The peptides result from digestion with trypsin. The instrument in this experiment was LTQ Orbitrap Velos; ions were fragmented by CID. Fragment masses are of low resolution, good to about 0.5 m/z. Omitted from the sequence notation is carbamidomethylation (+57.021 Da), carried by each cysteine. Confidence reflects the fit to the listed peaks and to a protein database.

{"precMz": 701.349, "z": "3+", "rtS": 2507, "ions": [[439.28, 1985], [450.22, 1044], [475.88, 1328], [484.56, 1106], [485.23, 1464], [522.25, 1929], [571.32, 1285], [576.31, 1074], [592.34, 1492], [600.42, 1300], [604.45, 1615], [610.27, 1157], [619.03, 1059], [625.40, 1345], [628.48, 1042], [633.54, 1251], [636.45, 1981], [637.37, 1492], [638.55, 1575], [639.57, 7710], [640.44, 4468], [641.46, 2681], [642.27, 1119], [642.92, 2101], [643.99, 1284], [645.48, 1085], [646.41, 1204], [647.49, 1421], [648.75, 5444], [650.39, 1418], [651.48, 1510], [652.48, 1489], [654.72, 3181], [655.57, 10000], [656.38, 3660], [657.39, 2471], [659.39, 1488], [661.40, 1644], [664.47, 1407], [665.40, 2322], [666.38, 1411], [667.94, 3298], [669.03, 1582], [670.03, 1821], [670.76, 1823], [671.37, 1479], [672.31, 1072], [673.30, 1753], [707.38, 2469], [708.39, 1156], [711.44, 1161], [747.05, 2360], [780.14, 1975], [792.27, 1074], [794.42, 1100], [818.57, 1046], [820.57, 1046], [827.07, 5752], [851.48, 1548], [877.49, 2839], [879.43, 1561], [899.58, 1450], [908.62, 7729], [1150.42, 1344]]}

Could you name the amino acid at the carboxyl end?
That is arginine (R).

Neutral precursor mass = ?
2101.025 Da, the result of (m/z minus 1.00728) times 3.

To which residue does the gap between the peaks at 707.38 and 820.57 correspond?
The observed gap, 113.19, agrees with the residue mass of leucine or isoleucine (L/I), 113.08.

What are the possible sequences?
TGKYCAITGASDGIGKEFAR - 0.99

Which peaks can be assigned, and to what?
522.25 -> y4+ | 650.39 -> y5+ | 707.38 -> y6+ | 820.57 -> y7+ | 877.49 -> y8+ | 654.72 -> y13++ | 711.44 -> y14++ | 747.05 -> y15++ | 827.07 -> y16++ | 908.62 -> y17++ | 648.75 -> y18+++ | 667.94 -> y19+++ | 450.22 -> b4+ | 610.27 -> b5+ | 794.42 -> b7+ | 592.34 -> b5-H2O+ | 604.45 -> y12++ or b12-H2O++ | 708.39 -> y6+ 13C